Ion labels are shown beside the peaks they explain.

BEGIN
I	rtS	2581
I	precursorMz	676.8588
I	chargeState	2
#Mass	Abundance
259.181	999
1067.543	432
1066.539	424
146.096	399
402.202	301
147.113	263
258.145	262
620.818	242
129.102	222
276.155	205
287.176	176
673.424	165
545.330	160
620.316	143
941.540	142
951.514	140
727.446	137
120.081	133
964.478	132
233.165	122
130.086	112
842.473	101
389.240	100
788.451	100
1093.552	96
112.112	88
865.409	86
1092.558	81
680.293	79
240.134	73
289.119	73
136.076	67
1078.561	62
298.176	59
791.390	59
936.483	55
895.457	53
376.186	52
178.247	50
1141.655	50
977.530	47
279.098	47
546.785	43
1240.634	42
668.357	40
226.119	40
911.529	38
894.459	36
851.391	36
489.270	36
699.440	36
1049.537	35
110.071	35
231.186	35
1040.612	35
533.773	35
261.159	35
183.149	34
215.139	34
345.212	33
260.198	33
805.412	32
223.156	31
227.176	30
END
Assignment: no reliable match
Neutral mass: 1351.703 Da

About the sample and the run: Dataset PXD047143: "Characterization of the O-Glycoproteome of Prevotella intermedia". The sample originates from Prevotella intermedia ATCC 25611 = DSM 20706. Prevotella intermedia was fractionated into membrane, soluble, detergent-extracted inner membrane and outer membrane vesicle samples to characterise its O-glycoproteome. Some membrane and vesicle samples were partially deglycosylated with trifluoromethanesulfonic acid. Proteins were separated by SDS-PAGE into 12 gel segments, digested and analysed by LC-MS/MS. Sample conditions: strain: ATCC 25611. The digesting enzyme was trypsin. Instrument for these spectra: Orbitrap Fusion Lumos.